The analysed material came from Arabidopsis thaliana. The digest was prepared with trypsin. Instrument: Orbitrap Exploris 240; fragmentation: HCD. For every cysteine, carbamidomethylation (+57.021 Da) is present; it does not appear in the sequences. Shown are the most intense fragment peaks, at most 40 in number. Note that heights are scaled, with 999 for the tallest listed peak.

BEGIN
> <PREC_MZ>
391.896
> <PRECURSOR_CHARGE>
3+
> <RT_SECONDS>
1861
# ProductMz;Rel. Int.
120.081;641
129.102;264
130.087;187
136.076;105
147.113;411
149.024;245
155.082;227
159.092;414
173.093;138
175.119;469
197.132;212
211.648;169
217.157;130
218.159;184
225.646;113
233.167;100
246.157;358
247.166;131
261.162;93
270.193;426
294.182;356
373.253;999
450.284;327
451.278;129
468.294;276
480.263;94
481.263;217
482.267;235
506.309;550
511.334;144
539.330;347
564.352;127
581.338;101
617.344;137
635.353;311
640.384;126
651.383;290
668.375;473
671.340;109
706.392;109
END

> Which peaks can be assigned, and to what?
120.081 -> immonium F, 155.082 -> int. TA-H2O, 173.093 -> int. TA, 175.119 -> y1, 225.646 -> b4-H2O 2+, 246.157 -> y2, 261.162 -> b5-H2O 2+, 270.193 -> b2, 450.284 -> b4-H2O, 468.294 -> b4, 506.309 -> y4, 511.334 -> a5, 539.330 -> b5, 617.344 -> y5-H2O, 635.353 -> y5, 640.384 -> a6, 668.375 -> b6, 706.392 -> y6

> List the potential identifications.
RIPTAELFAR
Certainty: confident